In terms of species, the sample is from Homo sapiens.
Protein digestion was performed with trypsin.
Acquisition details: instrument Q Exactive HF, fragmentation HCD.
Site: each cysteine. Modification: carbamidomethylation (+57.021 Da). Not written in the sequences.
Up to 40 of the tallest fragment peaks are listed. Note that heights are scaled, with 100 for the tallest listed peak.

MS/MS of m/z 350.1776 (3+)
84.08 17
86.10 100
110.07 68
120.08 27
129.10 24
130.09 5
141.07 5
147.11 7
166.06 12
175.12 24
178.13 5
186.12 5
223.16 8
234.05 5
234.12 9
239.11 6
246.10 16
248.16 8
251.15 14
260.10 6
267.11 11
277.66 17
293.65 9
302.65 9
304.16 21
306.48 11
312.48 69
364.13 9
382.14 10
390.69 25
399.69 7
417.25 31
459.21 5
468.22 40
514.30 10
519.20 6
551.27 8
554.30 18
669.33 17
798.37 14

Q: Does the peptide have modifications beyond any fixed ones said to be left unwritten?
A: No, nothing to report.

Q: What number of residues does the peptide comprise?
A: A total of 8 residues.

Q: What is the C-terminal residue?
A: Arginine, R.

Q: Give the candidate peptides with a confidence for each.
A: {"LHEDHLER": "99%"}

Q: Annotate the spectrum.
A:
86.10,immonium L/I
110.07,immonium H
175.12,y1
223.16,a2
239.11,internal HE-CO
251.15,b2
267.11,internal HE
277.66,y4²⁺
304.16,y2
312.48,y7³⁺
364.13,internal HED-H2O
382.14,internal HED
390.69,y6-H2O²⁺
399.69,y6²⁺
417.25,y3
459.21,y7-H2O²⁺
468.22,y7²⁺
519.20,internal HEDH
554.30,y4
669.33,y5
798.37,y6